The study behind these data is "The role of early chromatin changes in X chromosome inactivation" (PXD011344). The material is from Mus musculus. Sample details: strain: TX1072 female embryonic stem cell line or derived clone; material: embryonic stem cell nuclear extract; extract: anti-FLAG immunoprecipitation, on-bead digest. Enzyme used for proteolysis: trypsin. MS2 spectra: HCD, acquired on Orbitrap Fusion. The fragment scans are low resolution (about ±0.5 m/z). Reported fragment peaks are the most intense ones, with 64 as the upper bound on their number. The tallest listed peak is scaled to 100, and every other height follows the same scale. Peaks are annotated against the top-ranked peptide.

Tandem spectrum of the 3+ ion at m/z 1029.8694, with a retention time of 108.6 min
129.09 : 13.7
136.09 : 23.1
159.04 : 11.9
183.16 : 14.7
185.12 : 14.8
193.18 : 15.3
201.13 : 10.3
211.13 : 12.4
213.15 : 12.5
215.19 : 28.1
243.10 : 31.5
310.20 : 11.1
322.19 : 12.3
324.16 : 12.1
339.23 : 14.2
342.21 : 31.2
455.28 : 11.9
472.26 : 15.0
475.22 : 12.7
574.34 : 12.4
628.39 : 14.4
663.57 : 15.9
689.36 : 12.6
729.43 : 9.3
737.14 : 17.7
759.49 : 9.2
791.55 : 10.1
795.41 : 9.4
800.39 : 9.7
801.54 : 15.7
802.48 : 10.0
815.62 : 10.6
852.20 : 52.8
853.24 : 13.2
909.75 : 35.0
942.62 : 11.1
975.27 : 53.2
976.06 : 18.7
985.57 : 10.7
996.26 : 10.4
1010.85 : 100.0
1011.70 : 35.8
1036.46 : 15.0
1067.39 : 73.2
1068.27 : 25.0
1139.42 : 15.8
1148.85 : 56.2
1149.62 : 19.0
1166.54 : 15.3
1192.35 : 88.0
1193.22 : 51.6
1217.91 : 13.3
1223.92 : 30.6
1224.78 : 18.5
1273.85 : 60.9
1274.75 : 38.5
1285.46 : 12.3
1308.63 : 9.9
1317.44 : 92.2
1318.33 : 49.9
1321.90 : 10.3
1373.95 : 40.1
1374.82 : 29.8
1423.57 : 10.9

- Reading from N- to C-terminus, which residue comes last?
  Arginine, written R.

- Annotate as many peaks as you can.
  322.19: y(2), 663.57: y(12)++, 737.14: y(13)++, 801.54: y(14)++, 852.20: y(15)++, 909.75: y(16)++, 975.27: y(17)++, 1010.85: y(18)++, 1067.39: y(19)++, 1148.85: y(20)++, 1192.35: y(21)++, 795.41: y(21)+++, 1273.85: y(22)++, 1317.44: y(23)++, 1373.95: y(24)++, 1423.57: y(25)++, 243.10: b(2), 342.21: b(3), 455.28: b(4), 324.16: b(3)-H2O, 215.19: a(2), 1139.42: b(10) or y(20)-H2O++, 136.09: Y immonium

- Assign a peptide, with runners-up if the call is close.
  - EIVLSYSYIAMDTEFPGVVVRPIGEFR	0.99

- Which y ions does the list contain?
  y2, y12, y13, y14, y15, y16, y17, y18, y19, y20, y21, y22, y23, y24 and y25.